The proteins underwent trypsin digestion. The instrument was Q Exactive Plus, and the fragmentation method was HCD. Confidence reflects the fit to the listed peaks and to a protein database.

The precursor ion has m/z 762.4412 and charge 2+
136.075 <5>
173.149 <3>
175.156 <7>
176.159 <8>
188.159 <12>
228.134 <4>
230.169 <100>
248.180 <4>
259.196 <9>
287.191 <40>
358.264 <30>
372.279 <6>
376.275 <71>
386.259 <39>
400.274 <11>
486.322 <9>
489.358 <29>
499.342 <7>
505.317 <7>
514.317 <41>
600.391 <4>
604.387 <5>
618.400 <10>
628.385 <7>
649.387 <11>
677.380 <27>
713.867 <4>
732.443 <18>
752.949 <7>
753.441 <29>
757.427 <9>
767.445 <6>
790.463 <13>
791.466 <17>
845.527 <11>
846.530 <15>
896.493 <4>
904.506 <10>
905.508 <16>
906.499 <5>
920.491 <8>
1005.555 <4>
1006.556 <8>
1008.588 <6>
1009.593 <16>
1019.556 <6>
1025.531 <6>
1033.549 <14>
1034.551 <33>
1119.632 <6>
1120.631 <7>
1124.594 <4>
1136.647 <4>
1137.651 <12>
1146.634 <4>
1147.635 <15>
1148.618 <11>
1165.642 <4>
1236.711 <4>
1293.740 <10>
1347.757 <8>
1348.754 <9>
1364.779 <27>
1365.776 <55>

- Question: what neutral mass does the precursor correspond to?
  M = (m/z − 1.00728) × 2 = 1522.868 Da.

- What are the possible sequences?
  (tmt)-GLVEEYVEK(tmt) [near certain, 99%]

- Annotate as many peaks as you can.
  y1 = 376.275, y2 = 505.317, y3 = 604.387, y4 = 767.445, y5 = 896.493, y6 = 1025.531, y7 = 1124.594, b1 = 287.191, b2 = 400.274, b3 = 499.342, b4 = 628.385, b5 = 757.427, b6 = 920.491, b7 = 1019.556, y1-H2O = 358.264, a1 = 259.196, a2 = 372.279, a4 = 600.391, imm(Y) = 136.075, intact tag = 230.169
Probable second peptide in the scan: (tmt)-GVQYLNEIK(tmt) (2+, m/z 761.46): b2 = 386.259, y2 = 489.358, b3 = 514.317, y3 = 618.400, b4 = 677.380, y4 = 732.443, b5 = 790.463, y5 = 845.527, b6 = 904.506, y6 = 1008.588, b7 = 1033.549, y7 = 1136.647, b8 = 1146.634